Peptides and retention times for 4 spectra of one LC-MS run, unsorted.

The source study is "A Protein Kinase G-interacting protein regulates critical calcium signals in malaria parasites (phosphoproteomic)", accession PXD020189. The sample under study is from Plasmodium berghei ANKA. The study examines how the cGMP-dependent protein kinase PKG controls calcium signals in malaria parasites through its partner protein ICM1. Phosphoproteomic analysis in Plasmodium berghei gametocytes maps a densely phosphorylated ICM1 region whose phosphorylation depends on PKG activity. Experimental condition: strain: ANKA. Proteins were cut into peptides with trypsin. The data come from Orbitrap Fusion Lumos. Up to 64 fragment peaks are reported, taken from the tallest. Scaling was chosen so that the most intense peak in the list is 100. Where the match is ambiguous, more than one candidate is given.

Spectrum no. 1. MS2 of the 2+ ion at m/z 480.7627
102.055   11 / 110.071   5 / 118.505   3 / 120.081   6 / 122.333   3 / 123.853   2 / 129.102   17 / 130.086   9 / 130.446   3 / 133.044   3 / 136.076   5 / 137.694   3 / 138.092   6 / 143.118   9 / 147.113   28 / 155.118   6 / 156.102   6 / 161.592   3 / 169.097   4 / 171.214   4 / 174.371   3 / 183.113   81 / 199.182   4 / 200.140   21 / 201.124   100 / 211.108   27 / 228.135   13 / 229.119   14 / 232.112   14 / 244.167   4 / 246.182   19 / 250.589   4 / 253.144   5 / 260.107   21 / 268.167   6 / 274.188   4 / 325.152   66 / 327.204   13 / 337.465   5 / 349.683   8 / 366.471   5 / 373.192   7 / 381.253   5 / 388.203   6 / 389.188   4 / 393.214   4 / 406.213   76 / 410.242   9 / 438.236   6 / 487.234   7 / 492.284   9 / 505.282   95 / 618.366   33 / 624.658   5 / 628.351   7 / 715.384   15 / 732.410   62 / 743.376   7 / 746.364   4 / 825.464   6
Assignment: EVNLVC[+57.0215]VK (prob. 0.99)
Peaks accounted for:
102.055   11 [a1] / 110.071   5 [?] / 118.505   3 [?] / 120.081   6 [?] / 122.333   3 [?] / 123.853   2 [?] / 129.102   17 [y1-H2O] / 130.086   9 [y1-NH3] / 130.446   3 [?] / 133.044   3 [C(cam) immonium] / 136.076   5 [?] / 137.694   3 [?] / 138.092   6 [?] / 143.118   9 [?] / 147.113   28 [y1] / 155.118   6 [?] / 156.102   6 [?] / 161.592   3 [?] / 169.097   4 [?] / 171.214   4 [?] / 174.371   3 [?] / 183.113   81 [?] / 199.182   4 [?] / 200.140   21 [internal-NL-CO] / 201.124   100 [a2] / 211.108   27 [b2-H2O] / 228.135   13 [internal-NL] / 229.119   14 [b2] / 232.112   14 [internal-VC[+57.0215]-CO] / 244.167   4 [?] / 246.182   19 [y2] / 250.589   4 [?] / 253.144   5 [y4^2] / 260.107   21 [internal-VC[+57.0215]] / 268.167   6 [?] / 274.188   4 [?] / 325.152   66 [b3-H2O] / 327.204   13 [internal-VNL] / 337.465   5 [?] / 349.683   8 [?] / 366.471   5 [?] / 373.192   7 [internal-LVC[+57.0215]] / 381.253   5 [?] / 388.203   6 [y3-H2O] / 389.188   4 [y3-NH3] / 393.214   4 [?] / 406.213   76 [y3] / 410.242   9 [?] / 438.236   6 [b4-H2O] / 487.234   7 [internal-NLVC[+57.0215]] / 492.284   9 [?] / 505.282   95 [y4] / 618.366   33 [y5] / 624.658   5 [?] / 628.351   7 [?] / 715.384   15 [y6-NH3] / 732.410   62 [y6] / 743.376   7 [?] / 746.364   4 [?] / 825.464   6 [?]
tR = 45.2 min

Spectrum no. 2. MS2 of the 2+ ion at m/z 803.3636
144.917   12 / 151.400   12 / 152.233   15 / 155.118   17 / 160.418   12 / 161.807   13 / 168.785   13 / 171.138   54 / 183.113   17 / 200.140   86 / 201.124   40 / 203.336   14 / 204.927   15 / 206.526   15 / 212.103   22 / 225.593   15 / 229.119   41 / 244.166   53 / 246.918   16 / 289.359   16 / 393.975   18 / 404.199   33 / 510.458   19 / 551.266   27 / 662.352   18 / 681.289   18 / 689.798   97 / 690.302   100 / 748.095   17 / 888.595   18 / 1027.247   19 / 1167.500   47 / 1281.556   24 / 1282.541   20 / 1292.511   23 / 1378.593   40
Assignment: NIPNNC[+57.0215]DNIFC[+57.0215]PK (prob. 0.99)
Peaks accounted for:
144.917   12 [?] / 151.400   12 [?] / 152.233   15 [?] / 155.118   17 [?] / 160.418   12 [?] / 161.807   13 [?] / 168.785   13 [?] / 171.138   54 [?] / 183.113   17 [?] / 200.140   86 [a2] / 201.124   40 [?] / 203.336   14 [?] / 204.927   15 [?] / 206.526   15 [?] / 212.103   22 [internal-PN] / 225.593   15 [?] / 229.119   41 [?] / 244.166   53 [y2] / 246.918   16 [?] / 289.359   16 [?] / 393.975   18 [?] / 404.199   33 [y3] / 510.458   19 [?] / 551.266   27 [y4] / 662.352   18 [?] / 681.289   18 [y11-NH3^2] / 689.798   97 [y11^2] / 690.302   100 [y11^2+i] / 748.095   17 [?] / 888.595   18 [?] / 1027.247   19 [?] / 1167.500   47 [y9] / 1281.556   24 [y10] / 1282.541   20 [?] / 1292.511   23 [?] / 1378.593   40 [y11]
tR = 51.1 min

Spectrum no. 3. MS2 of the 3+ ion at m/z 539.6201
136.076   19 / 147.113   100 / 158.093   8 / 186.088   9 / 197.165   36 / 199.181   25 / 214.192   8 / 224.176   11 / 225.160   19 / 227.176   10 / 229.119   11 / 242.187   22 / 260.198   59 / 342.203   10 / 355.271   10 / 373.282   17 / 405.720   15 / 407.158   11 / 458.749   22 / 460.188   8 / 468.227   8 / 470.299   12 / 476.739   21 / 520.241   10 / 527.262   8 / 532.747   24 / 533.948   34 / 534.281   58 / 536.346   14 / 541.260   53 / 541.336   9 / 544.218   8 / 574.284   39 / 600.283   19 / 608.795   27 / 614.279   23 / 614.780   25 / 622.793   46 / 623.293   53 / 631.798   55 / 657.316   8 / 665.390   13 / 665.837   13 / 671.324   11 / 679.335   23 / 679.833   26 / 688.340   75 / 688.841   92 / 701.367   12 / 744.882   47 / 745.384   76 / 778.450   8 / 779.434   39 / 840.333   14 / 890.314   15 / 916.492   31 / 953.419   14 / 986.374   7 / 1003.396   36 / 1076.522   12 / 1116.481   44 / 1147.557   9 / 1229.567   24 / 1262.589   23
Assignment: KLIDAC[+57.0215]HNEYLLK (prob. 0.99)
Peaks accounted for:
136.076   19 [Y immonium] / 147.113   100 [y1] / 158.093   8 [?] / 186.088   9 [?] / 197.165   36 [?] / 199.181   25 [internal-LI-CO] / 214.192   8 [a2] / 224.176   11 [b2-H2O] / 225.160   19 [b2-NH3] / 227.176   10 [internal-LI] / 229.119   11 [internal-ID] / 242.187   22 [b2] / 260.198   59 [y2] / 342.203   10 [internal-LID] / 355.271   10 [b3] / 373.282   17 [y3] / 405.720   15 [?] / 407.158   11 [internal-NEY] / 458.749   22 [y7^2] / 460.188   8 [internal-IDAC[+57.0215]] / 468.227   8 [b8-NH3^2] / 470.299   12 [b4] / 476.739   21 [b8^2] / 520.241   10 [internal-NEYL] / 527.262   8 [?] / 532.747   24 [b9-NH3^2] / 533.948   34 [parent-NH3^3] / 534.281   58 [parent-NH3^3+i] / 536.346   14 [y4] / 541.260   53 [b9^2] / 541.336   9 [b5] / 544.218   8 [internal-HNEY] / 574.284   39 [y9^2] / 600.283   19 [?] / 608.795   27 [?] / 614.279   23 [b10-NH3^2] / 614.780   25 [b10-NH3^2+i] / 622.793   46 [b10^2] / 623.293   53 [b10^2+i] / 631.798   55 [y10^2] / 657.316   8 [?] / 665.390   13 [y5] / 665.837   13 [?] / 671.324   11 [?] / 679.335   23 [b11^2] / 679.833   26 [b11^2+i] / 688.340   75 [y11^2] / 688.841   92 [y11^2+i] / 701.367   12 [b6] / 744.882   47 [y12^2] / 745.384   76 [y12^2+i] / 778.450   8 [?] / 779.434   39 [y6] / 840.333   14 [?] / 890.314   15 [?] / 916.492   31 [y7] / 953.419   14 [?] / 986.374   7 [?] / 1003.396   36 [?] / 1076.522   12 [y8] / 1116.481   44 [?] / 1147.557   9 [y9] / 1229.567   24 [?] / 1262.589   23 [y10]
tR = 44.1 min

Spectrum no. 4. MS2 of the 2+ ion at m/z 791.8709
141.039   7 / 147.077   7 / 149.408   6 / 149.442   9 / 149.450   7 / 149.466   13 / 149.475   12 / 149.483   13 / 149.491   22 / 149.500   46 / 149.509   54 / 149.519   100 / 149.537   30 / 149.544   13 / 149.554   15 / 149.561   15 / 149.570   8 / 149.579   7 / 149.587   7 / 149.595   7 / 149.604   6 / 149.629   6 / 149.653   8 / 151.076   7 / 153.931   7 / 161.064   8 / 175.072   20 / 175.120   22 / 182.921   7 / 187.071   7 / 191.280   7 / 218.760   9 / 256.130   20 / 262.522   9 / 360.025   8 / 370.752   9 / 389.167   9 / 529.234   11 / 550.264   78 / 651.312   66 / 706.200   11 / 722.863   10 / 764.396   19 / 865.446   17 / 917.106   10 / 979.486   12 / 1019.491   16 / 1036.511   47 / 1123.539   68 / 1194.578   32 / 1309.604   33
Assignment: SSVDASGNTITPYDR (prob. 0.99)
Peaks accounted for:
141.039   7 [?] / 147.077   7 [a2] / 149.408   6 [?] / 149.442   9 [?] / 149.450   7 [?] / 149.466   13 [?] / 149.475   12 [?] / 149.483   13 [?] / 149.491   22 [?] / 149.500   46 [?] / 149.509   54 [?] / 149.519   100 [?] / 149.537   30 [?] / 149.544   13 [?] / 149.554   15 [?] / 149.561   15 [?] / 149.570   8 [?] / 149.579   7 [?] / 149.587   7 [?] / 149.595   7 [?] / 149.604   6 [?] / 149.629   6 [?] / 149.653   8 [?] / 151.076   7 [?] / 153.931   7 [?] / 161.064   8 [?] / 175.072   20 [b2] / 175.120   22 [y1] / 182.921   7 [?] / 187.071   7 [internal-DA] / 191.280   7 [?] / 218.760   9 [?] / 256.130   20 [b3-H2O] / 262.522   9 [?] / 360.025   8 [?] / 370.752   9 [?] / 389.167   9 [b4] / 529.234   11 [?] / 550.264   78 [y4] / 651.312   66 [y5] / 706.200   11 [?] / 722.863   10 [?] / 764.396   19 [y6] / 865.446   17 [y7] / 917.106   10 [?] / 979.486   12 [y8] / 1019.491   16 [y9-NH3] / 1036.511   47 [y9] / 1123.539   68 [y10] / 1194.578   32 [y11] / 1309.604   33 [y12]
tR = 40.6 min